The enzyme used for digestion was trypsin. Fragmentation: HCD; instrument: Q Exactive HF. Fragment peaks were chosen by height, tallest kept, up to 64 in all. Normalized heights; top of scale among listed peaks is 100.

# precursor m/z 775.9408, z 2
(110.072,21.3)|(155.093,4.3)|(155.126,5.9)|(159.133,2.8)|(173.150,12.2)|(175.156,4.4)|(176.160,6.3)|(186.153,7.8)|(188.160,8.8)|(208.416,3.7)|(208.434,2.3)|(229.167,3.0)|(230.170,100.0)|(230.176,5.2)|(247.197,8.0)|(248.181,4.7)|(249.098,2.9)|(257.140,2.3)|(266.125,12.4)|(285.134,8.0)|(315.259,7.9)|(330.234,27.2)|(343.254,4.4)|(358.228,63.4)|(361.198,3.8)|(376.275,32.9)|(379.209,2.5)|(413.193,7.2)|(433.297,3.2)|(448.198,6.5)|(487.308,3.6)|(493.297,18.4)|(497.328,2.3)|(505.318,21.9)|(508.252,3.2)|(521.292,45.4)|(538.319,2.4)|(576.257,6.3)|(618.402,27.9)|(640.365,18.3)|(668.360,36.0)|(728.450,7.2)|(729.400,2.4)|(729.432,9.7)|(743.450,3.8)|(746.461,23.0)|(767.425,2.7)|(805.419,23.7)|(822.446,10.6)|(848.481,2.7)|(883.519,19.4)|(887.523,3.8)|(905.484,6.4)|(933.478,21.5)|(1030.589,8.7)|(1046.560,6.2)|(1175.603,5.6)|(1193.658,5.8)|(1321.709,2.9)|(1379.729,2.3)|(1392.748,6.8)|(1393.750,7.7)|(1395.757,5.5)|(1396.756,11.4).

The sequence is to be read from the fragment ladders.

Neutral precursor mass: 1549.867 Da, from m/z 775.9408 at charge 2+.

y ladder (C-terminus first), start = water + proton (19.018):
y1 376.275: +357.257 = K(+229.16)
y2 505.318: +129.043 = E
y3 618.402: +113.084 = L/I
y4 746.461: +128.059 = Q
y5 883.519: +137.058 = H
y6 1030.589: +147.070 = F
y7 1193.658: +163.069 = Y
Beyond the last y ion, up to the whole peptide (MH+): 357.22 = Q with the terminal +229.16

Here is the b series, read from the N-terminus and starting from a proton (1.007):
b1 358.228: +357.221 = Q with the terminal +229.16
b2 521.292: +163.064 = Y
b3 668.360: +147.068 = F
b4 805.419: +137.059 = H
b5 933.478: +128.059 = Q
b6 1046.560: +113.082 = L/I
b7 1175.603: +129.043 = E
Subtracting water and the last b ion from MH+: 357.26 = K(+229.16)

The peptide matched here is (+229.16)-QYFHQLEK(+229.16); its mass is calculated as 1549.866 Da. Note that the steps do not separate L from I.

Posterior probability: 99%
Explained peaks:
imm(H) 110.072
intact tag 230.170
FH-CO internal 257.140
HQ internal 266.125
FH internal 285.134
a1 330.234
b1 358.228
y1 376.275
HQL internal 379.209
FHQ internal 413.193
YFH internal 448.198
y2-H2O 487.308
a2 493.297
y2 505.318
HQLE internal 508.252
b2 521.292
YFHQ internal 576.257
y3 618.402
a3 640.365
b3 668.360
y4-H2O 728.450
y4-NH3 729.432
y4 746.461
p-NH3 2+ 767.425
b4 805.419
y5 883.519
a5 905.484
b5 933.478
y6 1030.589
b6 1046.560
b7 1175.603
y7 1193.658